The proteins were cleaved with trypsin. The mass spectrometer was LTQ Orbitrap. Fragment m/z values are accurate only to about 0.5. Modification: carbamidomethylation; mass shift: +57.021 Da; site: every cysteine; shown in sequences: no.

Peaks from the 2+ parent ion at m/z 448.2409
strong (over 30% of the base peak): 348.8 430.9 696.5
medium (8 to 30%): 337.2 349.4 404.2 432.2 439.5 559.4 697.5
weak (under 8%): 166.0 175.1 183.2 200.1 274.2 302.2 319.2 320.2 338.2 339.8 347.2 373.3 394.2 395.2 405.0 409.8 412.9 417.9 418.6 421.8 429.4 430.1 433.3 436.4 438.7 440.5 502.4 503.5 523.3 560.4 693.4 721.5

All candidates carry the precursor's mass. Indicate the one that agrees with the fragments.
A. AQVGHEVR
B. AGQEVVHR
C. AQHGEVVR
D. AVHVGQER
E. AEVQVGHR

(C)
Matching b and y ions: 7 for A, 4 for B, 13 for C, 4 for D and 3 for E.

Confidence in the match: very high
Matched peaks:
* 175.1 = y1
* 183.2 = b2-NH3
* 200.1 = b2
* 319.2 = b3-H2O
* 337.2 = b3
* 348.8 = y6(2+)
* 373.3 = y3
* 412.9 = y7(2+)
* 439.5 = parent-H2O(2+)
* 502.4 = y4
* 503.5 = y4 isotope
* 559.4 = y5
* 560.4 = y5 isotope
* 696.5 = y6
* 697.5 = y6 isotope
* 721.5 = b7